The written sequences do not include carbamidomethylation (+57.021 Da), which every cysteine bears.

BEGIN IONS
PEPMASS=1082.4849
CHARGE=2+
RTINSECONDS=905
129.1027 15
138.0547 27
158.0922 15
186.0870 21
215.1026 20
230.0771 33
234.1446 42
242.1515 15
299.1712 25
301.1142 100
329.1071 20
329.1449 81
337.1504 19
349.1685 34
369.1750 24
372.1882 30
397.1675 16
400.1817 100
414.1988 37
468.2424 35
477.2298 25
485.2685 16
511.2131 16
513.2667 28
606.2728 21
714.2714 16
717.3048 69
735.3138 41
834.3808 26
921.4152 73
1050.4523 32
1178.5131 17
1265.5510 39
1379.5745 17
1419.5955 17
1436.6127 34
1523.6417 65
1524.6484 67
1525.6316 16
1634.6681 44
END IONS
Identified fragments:
y2+	234.1446
y3+	349.1685
y4+	477.2298
y5+	606.2728
y6+	735.3138
y7+	834.3808
y8+	921.4152
y9+	1050.4523
y10+	1178.5131
y11+	1265.5510
y13+	1436.6127
y14+	1523.6417
b2+	215.1026
b3+	329.1449
b4+	400.1817
b5+	513.2667
y1-H2O+	129.1027
y6-H2O+	717.3048
y13-NH3+	1419.5955
y15-NH3+	1634.6681
a4+	372.1882
a5+	485.2685
NA-CO internal	158.0922
NA internal	186.0870
DN internal	230.0771
LQ internal	242.1515
NAL internal	299.1712
DNA internal	301.1142
DNAL internal	414.1988
y14+ isotope	1524.6484
Peptide matches:
1) VDNALQSGNSQESVT(+27.99)EQDSK [0.90]
Formula: C85H138N26O40
Theoretical neutral mass: 2162.9564 Da
Intensity explained: 85%
Cleavages seen: 16 of 19
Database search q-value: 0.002
Observed mass: 2162.955 Da

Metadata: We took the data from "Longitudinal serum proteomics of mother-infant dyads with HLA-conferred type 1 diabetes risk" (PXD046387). The sample was sourced from Homo sapiens. Experimental condition: material: cord blood serum; clinical group: HLA-conferred type 1 diabetes risk; time: birth. The peptides result from digestion with trypsin. Acquisition: HCD on Q Exactive HF.